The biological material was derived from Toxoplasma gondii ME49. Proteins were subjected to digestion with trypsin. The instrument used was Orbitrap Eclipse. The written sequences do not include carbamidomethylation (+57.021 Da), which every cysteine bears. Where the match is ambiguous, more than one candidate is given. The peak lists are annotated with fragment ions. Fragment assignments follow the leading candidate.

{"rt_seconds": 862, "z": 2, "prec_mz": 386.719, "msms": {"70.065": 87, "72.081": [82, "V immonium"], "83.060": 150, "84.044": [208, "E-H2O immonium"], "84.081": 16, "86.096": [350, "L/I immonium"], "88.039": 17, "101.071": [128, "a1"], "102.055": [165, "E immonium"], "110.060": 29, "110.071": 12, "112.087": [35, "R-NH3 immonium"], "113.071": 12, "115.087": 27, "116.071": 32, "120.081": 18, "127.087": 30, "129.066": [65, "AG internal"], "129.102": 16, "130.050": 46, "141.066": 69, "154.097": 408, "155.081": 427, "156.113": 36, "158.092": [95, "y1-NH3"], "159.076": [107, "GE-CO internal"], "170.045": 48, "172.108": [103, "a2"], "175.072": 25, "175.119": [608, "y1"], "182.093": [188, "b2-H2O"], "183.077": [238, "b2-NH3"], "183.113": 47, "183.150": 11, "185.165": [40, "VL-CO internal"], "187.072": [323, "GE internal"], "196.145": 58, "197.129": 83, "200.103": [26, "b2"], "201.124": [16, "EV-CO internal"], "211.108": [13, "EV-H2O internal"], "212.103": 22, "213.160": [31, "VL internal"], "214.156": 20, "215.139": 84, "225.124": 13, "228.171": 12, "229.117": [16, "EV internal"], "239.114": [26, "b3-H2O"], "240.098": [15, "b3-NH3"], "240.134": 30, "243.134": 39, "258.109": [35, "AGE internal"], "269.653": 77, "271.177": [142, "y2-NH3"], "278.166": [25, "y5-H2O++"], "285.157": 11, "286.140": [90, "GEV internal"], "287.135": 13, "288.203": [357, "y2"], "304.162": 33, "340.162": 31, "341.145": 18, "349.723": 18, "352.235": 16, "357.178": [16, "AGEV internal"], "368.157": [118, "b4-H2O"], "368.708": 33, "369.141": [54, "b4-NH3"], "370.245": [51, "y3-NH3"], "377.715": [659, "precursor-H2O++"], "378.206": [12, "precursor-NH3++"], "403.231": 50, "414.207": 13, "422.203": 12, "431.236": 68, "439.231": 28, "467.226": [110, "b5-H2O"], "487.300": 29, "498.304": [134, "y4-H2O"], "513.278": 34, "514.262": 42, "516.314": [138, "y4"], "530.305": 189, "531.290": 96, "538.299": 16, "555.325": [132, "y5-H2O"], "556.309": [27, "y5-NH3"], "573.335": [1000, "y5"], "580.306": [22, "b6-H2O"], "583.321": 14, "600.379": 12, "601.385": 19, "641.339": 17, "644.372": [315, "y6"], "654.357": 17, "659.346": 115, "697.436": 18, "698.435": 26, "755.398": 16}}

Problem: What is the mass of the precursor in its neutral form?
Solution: That works out to 771.423 Da: (m/z − 1.00728) × 2.

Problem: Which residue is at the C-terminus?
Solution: R, arginine.

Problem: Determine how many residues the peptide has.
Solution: 7 residues in total.

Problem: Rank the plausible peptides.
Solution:
1. QAGEVLR (99%)

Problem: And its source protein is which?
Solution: RNA recognition motif-containing protein (TGME49_262620, A0A125YHM2), residues 44 to 50.

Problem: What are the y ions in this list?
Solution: y1, y2, y4, y5 and y6.

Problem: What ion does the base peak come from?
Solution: The identity of the m/z 573.335 peak is y5: the last 5 residues (GEVLR), charge 1+.

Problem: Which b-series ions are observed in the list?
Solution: b2.